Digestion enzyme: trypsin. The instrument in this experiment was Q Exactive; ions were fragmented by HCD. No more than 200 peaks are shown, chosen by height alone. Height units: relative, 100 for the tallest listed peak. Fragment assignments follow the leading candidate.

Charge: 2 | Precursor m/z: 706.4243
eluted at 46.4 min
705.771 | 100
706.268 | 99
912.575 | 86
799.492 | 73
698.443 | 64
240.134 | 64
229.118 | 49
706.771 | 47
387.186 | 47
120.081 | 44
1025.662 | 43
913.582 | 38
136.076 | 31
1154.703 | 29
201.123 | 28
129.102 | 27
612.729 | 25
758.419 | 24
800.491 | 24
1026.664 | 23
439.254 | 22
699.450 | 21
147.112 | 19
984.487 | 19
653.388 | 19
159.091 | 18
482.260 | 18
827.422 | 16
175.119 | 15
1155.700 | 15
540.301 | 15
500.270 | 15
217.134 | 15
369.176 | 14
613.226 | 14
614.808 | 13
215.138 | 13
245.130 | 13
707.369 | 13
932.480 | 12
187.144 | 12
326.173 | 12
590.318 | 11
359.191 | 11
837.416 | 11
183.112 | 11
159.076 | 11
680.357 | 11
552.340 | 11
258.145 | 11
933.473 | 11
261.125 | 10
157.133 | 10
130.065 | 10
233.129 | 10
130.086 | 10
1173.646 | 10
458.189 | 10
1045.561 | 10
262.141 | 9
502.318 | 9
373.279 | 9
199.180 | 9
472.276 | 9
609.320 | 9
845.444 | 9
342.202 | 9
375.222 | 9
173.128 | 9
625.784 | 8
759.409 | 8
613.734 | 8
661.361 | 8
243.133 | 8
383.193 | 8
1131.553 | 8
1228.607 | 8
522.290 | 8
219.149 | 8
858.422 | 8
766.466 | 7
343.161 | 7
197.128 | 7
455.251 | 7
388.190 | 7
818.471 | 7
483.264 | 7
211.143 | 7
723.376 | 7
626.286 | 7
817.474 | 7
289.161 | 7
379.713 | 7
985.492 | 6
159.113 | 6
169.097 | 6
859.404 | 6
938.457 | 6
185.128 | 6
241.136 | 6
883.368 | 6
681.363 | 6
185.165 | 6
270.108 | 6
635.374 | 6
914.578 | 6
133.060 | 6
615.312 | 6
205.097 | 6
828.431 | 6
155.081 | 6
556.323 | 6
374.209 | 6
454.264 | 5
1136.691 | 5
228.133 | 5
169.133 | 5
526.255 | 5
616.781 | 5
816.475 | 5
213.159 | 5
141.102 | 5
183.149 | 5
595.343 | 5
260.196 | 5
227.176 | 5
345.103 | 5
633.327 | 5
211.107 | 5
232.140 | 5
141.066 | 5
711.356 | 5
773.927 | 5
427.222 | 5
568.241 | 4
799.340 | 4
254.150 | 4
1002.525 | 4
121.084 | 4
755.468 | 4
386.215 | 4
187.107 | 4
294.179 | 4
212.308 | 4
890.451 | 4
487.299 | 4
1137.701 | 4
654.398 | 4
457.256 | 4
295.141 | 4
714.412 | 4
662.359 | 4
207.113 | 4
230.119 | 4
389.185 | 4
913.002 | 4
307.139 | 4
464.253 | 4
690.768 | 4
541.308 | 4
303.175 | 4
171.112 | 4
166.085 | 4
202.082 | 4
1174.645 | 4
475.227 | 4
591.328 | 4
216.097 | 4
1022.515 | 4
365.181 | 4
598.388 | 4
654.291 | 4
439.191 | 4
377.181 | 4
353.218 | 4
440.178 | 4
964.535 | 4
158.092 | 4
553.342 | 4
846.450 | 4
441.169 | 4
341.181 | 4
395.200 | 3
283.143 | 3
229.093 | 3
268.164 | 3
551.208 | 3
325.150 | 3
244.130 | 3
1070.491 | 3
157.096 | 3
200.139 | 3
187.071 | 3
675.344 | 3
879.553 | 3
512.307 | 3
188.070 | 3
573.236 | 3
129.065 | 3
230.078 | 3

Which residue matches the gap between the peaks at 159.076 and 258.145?
The match is valine (V): gap 99.069, residue mass 99.068.

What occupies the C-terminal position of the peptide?
Lysine, written K.

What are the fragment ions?
| m/z | ion |
|---|---|
| 147.11 | y(1) +K |
| 260.20 | y(2) +I |
| 373.28 | y(3) +L |
| 502.32 | y(4) +E |
| 698.44 | y(6) +PV |
| 799.49 | y(7) +T |
| 912.58 | y(8) +I |
| 1025.66 | y(9) +I |
| 1154.70 | y(10) +E |
| 159.08 | b(2) +GT |
| 258.15 | b(3) +V |
| 387.19 | b(4) +E |
| 500.27 | b(5) +I |
| 129.10 | y(1)-H2O |
| 130.09 | y(1)-NH3 |
| 1136.69 | y(10)-H2O |
| 141.07 | b(2)-H2O |
| 240.13 | b(3)-H2O |
| 369.18 | b(4)-H2O |
| 482.26 | b(5)-H2O |
| 595.34 | b(6)-H2O |
| 359.19 | a(4) |
| 472.28 | a(5) |
| 326.17 | PVE internal |
| 342.20 | VEI internal |
| 439.25 | PVEL internal |
| 552.34 | PVELI internal |
| 241.14 | b(3)-H2O isotope |
| 388.19 | b(4) isotope |
| 483.26 | b(5)-H2O isotope |
| 553.34 | PVELI internal isotope |
| 699.45 | y(6) isotope |
| 800.49 | y(7) isotope |
| 913.58 | y(8) isotope |
| 914.58 | y(8) 2nd isotope |
| 1026.66 | y(9) isotope |
| 1137.70 | y(10)-H2O isotope |
| 1155.70 | y(10) isotope |

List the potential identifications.
GTVEIITPVELIK
P(correct): 99%
Other contenders: none found

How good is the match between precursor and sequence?
The calculated m/z equals 706.4240; accordingly, the error equals +0.5 ppm.

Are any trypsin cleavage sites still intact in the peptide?
None.

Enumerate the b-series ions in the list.
b2, b3, b4 and b5.

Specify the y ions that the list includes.
y1, y2, y3, y4, y6, y7, y8, y9 and y10.